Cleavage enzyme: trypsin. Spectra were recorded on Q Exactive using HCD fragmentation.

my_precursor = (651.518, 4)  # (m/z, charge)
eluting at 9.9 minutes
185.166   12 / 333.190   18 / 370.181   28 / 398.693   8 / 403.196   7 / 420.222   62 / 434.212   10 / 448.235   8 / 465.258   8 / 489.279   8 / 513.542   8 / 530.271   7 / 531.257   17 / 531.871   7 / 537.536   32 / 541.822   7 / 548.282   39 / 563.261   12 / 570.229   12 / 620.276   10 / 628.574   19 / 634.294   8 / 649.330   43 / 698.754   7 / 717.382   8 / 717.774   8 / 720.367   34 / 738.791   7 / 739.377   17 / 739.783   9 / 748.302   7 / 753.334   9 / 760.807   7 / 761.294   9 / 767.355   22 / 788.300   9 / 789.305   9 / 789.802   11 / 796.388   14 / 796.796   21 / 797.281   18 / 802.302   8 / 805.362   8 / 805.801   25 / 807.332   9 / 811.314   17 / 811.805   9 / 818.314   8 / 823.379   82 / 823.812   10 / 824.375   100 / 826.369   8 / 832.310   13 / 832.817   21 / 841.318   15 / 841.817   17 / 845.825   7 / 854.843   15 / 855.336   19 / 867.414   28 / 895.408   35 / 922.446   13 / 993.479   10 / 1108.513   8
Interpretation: AGYRDGFGASGSCEVDAVCATQSGTR plus a calcium ion in place of two protons (+37.947 Da), site not determined [90%]
Observed mass: 2602.043 Da
Ions assigned:
333.190	y3
403.196	y4-17
420.222	y4
448.235	b4
530.271	y5-18
531.257	y5-17
548.282	y5
563.261	b5
620.276	b6
649.330	y6
698.754	b14(2+)
720.367	y7
767.355	b7
796.796	b16-18(2+)
797.281	b16-17(2+)
805.362	y8-18
805.801	b16(2+)
811.314	y16(2+)
823.379	y8
824.375	b8
832.310	b17-18(2+)
832.817	b17-18(2+) M+1
841.318	b17(2+)
841.817	b17(2+) M+1
845.825	y17-18(2+)
854.843	y17(2+)
867.414	a9
895.408	b9
922.446	y9
993.479	y10
1108.513	y11